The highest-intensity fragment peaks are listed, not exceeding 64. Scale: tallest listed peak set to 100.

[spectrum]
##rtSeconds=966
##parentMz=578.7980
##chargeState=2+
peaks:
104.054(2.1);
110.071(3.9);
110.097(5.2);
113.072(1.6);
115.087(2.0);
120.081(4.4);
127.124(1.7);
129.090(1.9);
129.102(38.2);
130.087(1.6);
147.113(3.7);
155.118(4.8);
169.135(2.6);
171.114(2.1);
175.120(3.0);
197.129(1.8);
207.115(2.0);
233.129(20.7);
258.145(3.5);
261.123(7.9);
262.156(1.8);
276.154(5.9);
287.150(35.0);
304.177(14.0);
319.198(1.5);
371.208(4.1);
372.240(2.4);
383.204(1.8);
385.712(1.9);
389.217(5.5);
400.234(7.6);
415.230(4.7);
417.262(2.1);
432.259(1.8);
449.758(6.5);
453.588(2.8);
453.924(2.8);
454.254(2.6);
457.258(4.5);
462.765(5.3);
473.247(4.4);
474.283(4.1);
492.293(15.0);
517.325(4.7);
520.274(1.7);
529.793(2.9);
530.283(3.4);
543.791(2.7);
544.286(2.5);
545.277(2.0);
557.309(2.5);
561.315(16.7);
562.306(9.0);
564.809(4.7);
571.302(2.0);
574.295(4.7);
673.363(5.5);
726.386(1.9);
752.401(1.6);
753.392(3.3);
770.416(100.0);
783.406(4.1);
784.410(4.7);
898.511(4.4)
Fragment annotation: 129.102 (y1-H2O), 783.406 (y7), 147.113 (y1), 104.054 (Imm-M), 726.386 (y6), 383.204 (y7-H2O^2), 130.087 (y1-NH3), 319.198 (y3)
Peptide call: GGMKGMIYTAK (fairly confident, 90%)
Modified residues: none | Chemical formula: C50H85N13O14S2 | Explained intensity: 13% | Bond coverage: 4 of 10 | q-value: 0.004 | Organism: Akkermansia muciniphila | Order not fixed by the main ion series: G1-K4, M6-Y8, T9-A10

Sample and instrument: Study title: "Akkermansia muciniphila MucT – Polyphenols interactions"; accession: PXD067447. Taxonomy: Akkermansia muciniphila ATCC BAA-835. Sample details: strain: MucT (ATCC BAA-835); material: cells; medium: basal medium; treatment: vehicle control; time: 12 h. Enzymatic digestion was performed using trypsin. The fragmentation method was HCD, and the measurements were made on Orbitrap Exploris 480.